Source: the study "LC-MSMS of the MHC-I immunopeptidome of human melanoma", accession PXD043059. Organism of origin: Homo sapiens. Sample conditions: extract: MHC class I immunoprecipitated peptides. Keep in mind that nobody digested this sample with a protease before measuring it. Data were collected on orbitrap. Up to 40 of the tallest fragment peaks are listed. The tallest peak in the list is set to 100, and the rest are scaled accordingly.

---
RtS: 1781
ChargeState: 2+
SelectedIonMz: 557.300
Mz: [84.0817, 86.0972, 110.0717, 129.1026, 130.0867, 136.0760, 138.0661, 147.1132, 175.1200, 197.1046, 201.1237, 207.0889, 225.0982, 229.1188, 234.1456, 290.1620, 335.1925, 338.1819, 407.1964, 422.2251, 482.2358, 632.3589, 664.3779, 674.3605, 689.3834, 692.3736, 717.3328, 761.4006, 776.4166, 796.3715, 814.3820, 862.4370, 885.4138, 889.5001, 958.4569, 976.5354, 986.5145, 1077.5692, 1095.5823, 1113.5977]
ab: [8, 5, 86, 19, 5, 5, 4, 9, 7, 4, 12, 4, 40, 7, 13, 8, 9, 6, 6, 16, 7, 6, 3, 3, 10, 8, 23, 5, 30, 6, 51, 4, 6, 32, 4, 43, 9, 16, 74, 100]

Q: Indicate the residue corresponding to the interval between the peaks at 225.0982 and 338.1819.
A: A gap of 113.0837 fits leucine or isoleucine (L/I), residue mass 113.0841.

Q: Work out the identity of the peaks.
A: 147.11 is y1+ | 234.15 is y2+ | 335.19 is y3+ | 422.23 is y4+ | 632.36 is y6+ | 689.38 is y7+ | 776.42 is y8+ | 889.50 is y9+ | 976.54 is y10+ | 225.10 is b2+ | 338.18 is b3+ | 482.24 is b5+ | 692.37 is b7+ | 129.10 is y1-H2O+ | 130.09 is y1-NH3+ | 207.09 is b2-H2O+ | 674.36 is b7-H2O+ | 761.40 is b8-H2O+ | 862.44 is b9-H2O+ | 197.10 is a2+ | 664.38 is a7+ | 1113.60 is parent+ | 201.12 is internal SI | 84.08 is K-NH3 immonium | 86.10 is L/I immonium | 110.07 is H immonium

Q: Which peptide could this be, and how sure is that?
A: HSISGPISTSK
ID confidence: 99%

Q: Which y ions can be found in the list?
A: y1, y2, y3, y4, y6, y7, y8, y9 and y10.